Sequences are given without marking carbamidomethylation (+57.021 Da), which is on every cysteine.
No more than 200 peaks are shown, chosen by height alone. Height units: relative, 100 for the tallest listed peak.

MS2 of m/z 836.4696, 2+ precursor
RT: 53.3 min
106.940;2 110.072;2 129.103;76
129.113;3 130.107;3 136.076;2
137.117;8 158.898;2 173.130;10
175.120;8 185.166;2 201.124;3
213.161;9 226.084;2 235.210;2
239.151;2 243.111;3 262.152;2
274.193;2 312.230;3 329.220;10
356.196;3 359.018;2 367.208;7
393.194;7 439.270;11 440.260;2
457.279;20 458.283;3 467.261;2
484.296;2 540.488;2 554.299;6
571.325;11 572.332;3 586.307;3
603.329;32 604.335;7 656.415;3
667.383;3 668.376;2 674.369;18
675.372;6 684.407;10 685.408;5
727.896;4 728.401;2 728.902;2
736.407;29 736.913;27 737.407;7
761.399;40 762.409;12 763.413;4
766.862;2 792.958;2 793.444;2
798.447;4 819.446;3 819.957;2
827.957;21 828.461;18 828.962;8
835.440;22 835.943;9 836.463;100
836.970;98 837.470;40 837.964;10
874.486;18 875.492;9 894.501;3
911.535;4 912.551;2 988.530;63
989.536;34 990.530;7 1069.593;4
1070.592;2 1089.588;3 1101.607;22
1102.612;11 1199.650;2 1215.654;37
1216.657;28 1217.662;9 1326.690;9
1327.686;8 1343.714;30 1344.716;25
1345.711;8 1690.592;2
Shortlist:
- SLKQNINLSAPIMSR | 0.99
Intensity explained: 81% | Cleavages seen: 13 of 14 | Measured neutral mass: 1670.925 Da
Interpreted peaks: y1 175.120 | y2 262.152 | y3 393.194 | y5 603.329 | y6 674.369 | y7 761.399 | y8 874.486 | y9 988.530 | y10 1101.607 | y11 1215.654 | y12 1343.714 | y13++ 736.407 | y14++ 792.958 | b2 201.124 | b3 329.220 | b4 457.279 | b5 571.325 | b6 684.407 | b7 798.447 | b8 911.535 | b10 1069.593 | y5-NH3 586.307 | y12-NH3 1326.690 | y13-NH3++ 727.896 | b4-H2O 439.270 | b5-NH3 554.299 | b6-NH3 667.383 | b8-NH3 894.501 | a2 173.130 | a6 656.415 | precursor-NH3++ 827.957 | precursor++ 836.463 | int QN 243.111 | int QNI 356.196 | imm. R 129.113 | b4 M+1 458.283 | b5 M+1 572.332 | y5 M+1 604.335 | y6 M+1 675.372 | b6 M+1 685.408 | y13-NH3++ M+1 728.401 | y13-NH3++ M+2 728.902 | y13++ M+1 736.913 | y7 M+1 762.409 | y7 M+2 763.413 | precursor-NH3++ M+1 828.461 | precursor-NH3++ M+2 828.962 | precursor++ M+1 836.970 | precursor++ M+2 837.470 | y8 M+1 875.492 | y9 M+1 989.536 | b10 M+1 1070.592 | y10 M+1 1102.612 | y11 M+1 1216.657 | y11 M+2 1217.662 | y12-NH3 M+1 1327.686 | y12 M+1 1344.716 | y12 M+2 1345.711

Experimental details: The sample was sourced from Homo sapiens. Conditions of this sample: extract: whole proteome; method: triplex SILAC (light/medium/heavy), basic reversed-phase fractionation, Q Exactive; silac mix: light DMSO, medium lenalidomide 1 uM, heavy lenalidomide 10 uM; fraction: 14. Proteins were digested with trypsin. Fragmentation type: HCD.